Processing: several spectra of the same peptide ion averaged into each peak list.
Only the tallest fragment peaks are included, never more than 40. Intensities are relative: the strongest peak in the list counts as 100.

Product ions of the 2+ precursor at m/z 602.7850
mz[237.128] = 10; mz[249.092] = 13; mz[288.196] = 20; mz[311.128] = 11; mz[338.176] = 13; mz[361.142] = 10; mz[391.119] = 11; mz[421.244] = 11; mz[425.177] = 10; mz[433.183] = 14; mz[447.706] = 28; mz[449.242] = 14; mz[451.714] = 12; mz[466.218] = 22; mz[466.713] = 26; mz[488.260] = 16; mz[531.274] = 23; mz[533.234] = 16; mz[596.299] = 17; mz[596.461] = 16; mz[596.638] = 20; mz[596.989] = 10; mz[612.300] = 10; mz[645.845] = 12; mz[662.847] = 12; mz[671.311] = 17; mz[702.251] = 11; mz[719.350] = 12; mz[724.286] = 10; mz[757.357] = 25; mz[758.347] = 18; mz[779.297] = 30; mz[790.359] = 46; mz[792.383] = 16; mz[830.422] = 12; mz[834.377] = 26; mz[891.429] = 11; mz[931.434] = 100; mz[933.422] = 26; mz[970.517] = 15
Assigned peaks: 288.196 y2 +IR, 531.274 y5 +GAD, 719.350 y7 +ST, 834.377 y8 +N(deam), 931.434 y9 +P, 466.218 y9²⁺
Shortlist:
1. LC(cam)PN(deam)STGADIR, probability 99%
Mods: carbamidomethylation on C2 and deamidation on N4 | Calculated mass: 1203.5554 Da | Intensity explained: 27% | Bonds covered: 5 of 10 | Order taken from the database: L1-C2, S5-T6, G7-D9, I10-R11

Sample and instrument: Taxon: Zea mays. Spectra were acquired by CID fragmentation.